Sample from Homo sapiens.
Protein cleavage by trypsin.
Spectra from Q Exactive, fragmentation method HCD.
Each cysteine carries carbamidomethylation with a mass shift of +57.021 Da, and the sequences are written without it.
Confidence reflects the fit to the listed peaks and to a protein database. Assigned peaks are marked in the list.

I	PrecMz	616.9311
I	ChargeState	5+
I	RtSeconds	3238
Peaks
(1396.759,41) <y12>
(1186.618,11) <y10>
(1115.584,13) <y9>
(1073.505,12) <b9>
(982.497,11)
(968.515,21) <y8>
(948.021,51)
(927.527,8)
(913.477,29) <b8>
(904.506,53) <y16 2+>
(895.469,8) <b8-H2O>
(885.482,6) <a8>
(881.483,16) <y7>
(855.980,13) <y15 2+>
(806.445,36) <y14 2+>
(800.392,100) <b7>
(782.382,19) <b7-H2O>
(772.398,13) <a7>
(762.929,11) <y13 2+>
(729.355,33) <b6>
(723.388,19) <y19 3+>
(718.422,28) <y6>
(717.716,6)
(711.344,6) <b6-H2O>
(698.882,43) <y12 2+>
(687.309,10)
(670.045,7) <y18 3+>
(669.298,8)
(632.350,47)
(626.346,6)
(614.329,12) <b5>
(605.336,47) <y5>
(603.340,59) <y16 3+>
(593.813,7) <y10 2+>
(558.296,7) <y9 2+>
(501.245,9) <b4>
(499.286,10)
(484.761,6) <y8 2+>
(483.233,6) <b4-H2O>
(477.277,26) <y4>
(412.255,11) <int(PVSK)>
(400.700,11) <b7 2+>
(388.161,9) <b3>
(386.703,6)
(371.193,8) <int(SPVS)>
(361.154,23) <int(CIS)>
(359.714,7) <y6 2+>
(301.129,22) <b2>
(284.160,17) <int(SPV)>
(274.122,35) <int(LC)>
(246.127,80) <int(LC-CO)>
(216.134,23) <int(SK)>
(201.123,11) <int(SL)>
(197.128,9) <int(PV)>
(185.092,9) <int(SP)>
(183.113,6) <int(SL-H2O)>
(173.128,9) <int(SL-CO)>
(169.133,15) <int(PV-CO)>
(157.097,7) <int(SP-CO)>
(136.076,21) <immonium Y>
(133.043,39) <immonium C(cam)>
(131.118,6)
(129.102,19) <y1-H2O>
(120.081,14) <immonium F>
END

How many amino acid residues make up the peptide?
A total of 27 residues.

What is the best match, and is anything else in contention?
YHSLLDALCISPVSKPLAFSYLQSSRK
Match confidence: confident
Could also be: none in contention

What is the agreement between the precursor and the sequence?
The mass error is +0.9 ppm, as the calculated m/z is 616.9306.

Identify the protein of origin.
Isoform 6 of PDZ and LIM domain protein 5 (PDLIM5, Q96HC4-6), residues 299 to 325.

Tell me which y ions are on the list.
y4, y5, y6, y7, y8, y9, y10, y12, y13, y14, y15, y16, y18 and y19.